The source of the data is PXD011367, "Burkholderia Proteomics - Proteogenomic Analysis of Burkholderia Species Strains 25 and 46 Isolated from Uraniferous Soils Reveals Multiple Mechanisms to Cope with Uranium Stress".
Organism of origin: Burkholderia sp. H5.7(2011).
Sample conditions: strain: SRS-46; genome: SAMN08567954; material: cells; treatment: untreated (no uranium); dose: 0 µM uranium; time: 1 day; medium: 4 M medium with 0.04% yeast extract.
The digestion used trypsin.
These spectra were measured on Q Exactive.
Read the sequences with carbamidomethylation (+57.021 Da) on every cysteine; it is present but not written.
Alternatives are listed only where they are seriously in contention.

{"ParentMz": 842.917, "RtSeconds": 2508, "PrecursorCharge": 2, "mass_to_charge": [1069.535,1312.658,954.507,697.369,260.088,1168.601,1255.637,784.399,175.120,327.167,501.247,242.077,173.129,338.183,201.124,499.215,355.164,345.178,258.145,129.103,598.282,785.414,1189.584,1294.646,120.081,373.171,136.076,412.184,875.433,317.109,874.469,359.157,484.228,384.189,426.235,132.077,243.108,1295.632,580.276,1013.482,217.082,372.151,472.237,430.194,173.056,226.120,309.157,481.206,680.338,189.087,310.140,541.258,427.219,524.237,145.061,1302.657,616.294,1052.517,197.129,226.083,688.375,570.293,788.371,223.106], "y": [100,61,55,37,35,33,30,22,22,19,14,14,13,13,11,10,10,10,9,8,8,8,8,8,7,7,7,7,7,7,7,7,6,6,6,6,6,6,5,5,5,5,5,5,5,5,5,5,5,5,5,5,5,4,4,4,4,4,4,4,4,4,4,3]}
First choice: GDSLGSVDIGSPVYYR [high, 99%]
Mods: none
Chemical formula: C74H113N19O26
Monoisotopic mass: 1683.8104 Da
Intensity explained: 75%
Bond coverage: 12 of 15
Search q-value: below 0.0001
Fragment annotation:
136.076,immonium Y
145.061,a2
173.056,b2
173.129,int SL-28
175.120,y1
197.129,int PV
201.124,int SL
242.077,b3-18
258.145,int SLG
260.088,b3
338.183,y2
345.178,a4
355.164,b4-18
359.157,int GSVD
373.171,b4
412.184,b5-18
430.194,b5
499.215,b6-18
501.247,y3
598.282,b7-18
616.294,b7
680.338,y5-17
697.369,y5
784.399,y6
954.507,y8
1069.535,y9
1168.601,y10
1255.637,y11
1294.646,y12-18
1295.632,y12-17
1312.658,y12